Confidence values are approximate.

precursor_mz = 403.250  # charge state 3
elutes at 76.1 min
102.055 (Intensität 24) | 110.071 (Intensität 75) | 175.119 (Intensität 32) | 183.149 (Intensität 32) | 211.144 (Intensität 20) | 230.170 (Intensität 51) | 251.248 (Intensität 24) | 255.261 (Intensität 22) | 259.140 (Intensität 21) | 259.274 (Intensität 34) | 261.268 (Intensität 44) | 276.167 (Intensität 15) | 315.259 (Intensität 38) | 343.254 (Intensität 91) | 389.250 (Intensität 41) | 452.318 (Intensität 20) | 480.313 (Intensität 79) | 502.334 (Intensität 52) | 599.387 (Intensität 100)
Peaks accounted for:
102.055	immonium E
110.071	immonium H
175.119	y1
183.149	PL-CO internal
211.144	PL internal
230.170	tag ion
259.140	y2-NH3
276.167	y2
315.259	a1
343.254	b1
389.250	y3
452.318	a2
480.313	b2
502.334	y4
599.387	y5
Proposed peptide: [TMT6plex]-LHEPLLTR 99%
Calculated monoisotopic mass: 1206.7287 Da | Explained intensity: 85% | Bonds covered: 7 of 7 | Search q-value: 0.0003 | Source protein: Uncharacterized protein (MGAL_10B059112, A0A8B6EWV7) | Organism: Mytilus galloprovincialis | Neutral mass: 1206.728 Da | Residues whose order the peaks leave open: none

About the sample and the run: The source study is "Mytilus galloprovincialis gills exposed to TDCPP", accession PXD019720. The sample was obtained from Mytilus galloprovincialis. Conditions of this sample: run type: fraction series; material: gills; mixed conditions: control, solvent control (acetone) and TDCPP 10 µg/L at 7 and 28 days; extract: high pH reversed-phase peptide fraction; fraction: fraction 5. Cleaved with trypsin. Instrument of acquisition: LTQ Orbitrap Elite.